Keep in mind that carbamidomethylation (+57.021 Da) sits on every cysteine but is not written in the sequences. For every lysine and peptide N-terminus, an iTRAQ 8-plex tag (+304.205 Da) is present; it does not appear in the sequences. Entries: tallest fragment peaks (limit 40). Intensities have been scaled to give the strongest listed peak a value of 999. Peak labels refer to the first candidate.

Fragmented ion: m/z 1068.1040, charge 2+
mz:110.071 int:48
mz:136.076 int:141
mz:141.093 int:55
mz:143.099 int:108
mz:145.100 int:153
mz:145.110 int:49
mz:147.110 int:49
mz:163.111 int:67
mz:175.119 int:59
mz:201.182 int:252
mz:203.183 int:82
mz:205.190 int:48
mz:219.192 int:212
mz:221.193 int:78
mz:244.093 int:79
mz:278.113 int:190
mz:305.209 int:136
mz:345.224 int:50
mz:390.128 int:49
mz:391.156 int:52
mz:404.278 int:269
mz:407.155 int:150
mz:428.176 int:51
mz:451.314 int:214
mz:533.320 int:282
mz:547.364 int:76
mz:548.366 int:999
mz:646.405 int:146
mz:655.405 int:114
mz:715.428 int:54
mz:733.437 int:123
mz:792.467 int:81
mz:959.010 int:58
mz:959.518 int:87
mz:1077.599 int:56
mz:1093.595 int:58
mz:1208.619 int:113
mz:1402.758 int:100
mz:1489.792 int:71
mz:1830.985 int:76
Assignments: 451.31: y(1) +K, 655.41: y(3) +GF, 792.47: y(4) +H, 1077.60: y(7) +GVE, 1402.76: y(10) +PEV, 1489.79: y(11) +S, 404.28: b(1) +V, 533.32: b(2) +E, 646.41: b(3) +I, 733.44: b(4) +S, 959.52: b(6) +PE, 715.43: b(4)-H2O, 110.07: Imm-H, 305.21: whole tag
Proposed peptide: VEISPEVGVEHGFK
Confidence: near certain, 99%
PTMs: only the fixed ones; Monoisotopic mass: 2134.1884 Da; Mass error: +2.4 ppm; Backbone bonds with an ion: 9 of 13; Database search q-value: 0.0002; Protein: Putative basement membrane-specific heparan sulfate proteoglycan core protein isoform X11 (C7M84_005268, A0A3R7SUV3); Measured neutral mass: 2134.193 Da

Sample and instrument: The origin of the sample is Penaeus vannamei. Sample conditions: material: hepatopancreas; treatment: white spot syndrome virus infection; time: 12 h post infection. Digestion protease: trypsin. Recorded on Q Exactive HF.